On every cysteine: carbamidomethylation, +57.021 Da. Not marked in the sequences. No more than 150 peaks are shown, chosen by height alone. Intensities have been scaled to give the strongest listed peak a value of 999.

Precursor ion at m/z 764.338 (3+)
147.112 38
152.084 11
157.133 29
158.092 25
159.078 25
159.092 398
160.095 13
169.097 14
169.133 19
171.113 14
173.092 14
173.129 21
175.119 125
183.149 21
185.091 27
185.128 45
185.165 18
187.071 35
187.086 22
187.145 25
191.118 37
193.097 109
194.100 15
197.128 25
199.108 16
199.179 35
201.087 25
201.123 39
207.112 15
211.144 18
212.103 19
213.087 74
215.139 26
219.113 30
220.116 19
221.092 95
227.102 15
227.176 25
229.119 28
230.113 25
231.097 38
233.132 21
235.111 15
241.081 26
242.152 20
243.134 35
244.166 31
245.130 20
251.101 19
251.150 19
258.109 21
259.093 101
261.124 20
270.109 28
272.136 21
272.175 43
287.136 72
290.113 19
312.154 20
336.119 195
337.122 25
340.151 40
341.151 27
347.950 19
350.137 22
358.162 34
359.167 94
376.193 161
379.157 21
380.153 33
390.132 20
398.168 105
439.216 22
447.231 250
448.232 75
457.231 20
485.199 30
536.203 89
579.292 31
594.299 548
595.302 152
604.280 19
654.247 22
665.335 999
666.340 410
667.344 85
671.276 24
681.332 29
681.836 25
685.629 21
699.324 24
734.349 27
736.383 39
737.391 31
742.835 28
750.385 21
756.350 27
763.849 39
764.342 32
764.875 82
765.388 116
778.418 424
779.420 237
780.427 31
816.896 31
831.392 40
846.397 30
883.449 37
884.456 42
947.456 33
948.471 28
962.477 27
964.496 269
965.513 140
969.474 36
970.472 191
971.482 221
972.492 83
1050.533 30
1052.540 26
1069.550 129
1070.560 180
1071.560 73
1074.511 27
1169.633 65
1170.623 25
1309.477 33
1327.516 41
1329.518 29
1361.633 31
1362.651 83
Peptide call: GYDAEGSYSPDGQWIAFASNR (secure, 99%)
Formula: C101H139N27O35
Calculated mass: 2289.9927 Da
Intensity explained: 61%
Source protein: Biopolymer transporter Tol (B9G79_08875, A0A1Z3N8A5)
Protein's organism: Bdellovibrio bacteriovorus
Measured neutral mass: 2289.992 Da
Peak identities: internal IA-CO (157.13), y(1)-NH3 (158.09), internal AS (159.08), immonium W (159.09), immonium W iso1 (160.10), internal AE-CO (173.09), y(1) (175.12), internal SP (185.09), internal IA (185.13), internal DA (187.07), internal AF-CO (191.12), a(2) (193.10), a(2) iso1 (194.10), internal AE (201.09), internal PD (213.09), internal AF (219.11), b(2) (221.09), internal SY (251.10), internal AEG (258.11), internal PDG (270.11), y(2)-NH3 (272.14), b(3) (336.12), b(3) iso1 (337.12), internal YDA (350.14), y(3)-NH3 (359.17), y(3) (376.19), internal PDGQ (398.17), y(4) (447.23), y(4) iso1 (448.23), b(5) (536.20), y(5) (594.30), y(5) iso1 (595.30), y(6) (665.34), y(6) iso1 (666.34), y(6) iso2 (667.34), y(12)^2 (681.33), y(12)^2 iso1 (681.84), precursor^3 (764.34), y(7) (778.42), y(7) iso1 (779.42), y(7) iso2 (780.43), y(8) (964.50), b(13) (1327.52)

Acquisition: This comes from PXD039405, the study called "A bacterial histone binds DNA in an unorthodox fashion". Experimental condition: organism: Bdellovibrio bacteriovorus; material: cells; extract: whole cell extract; method: Q Exactive, HCD, 120 min gradient. Protease used: trypsin. How were the ions fragmented? By HCD.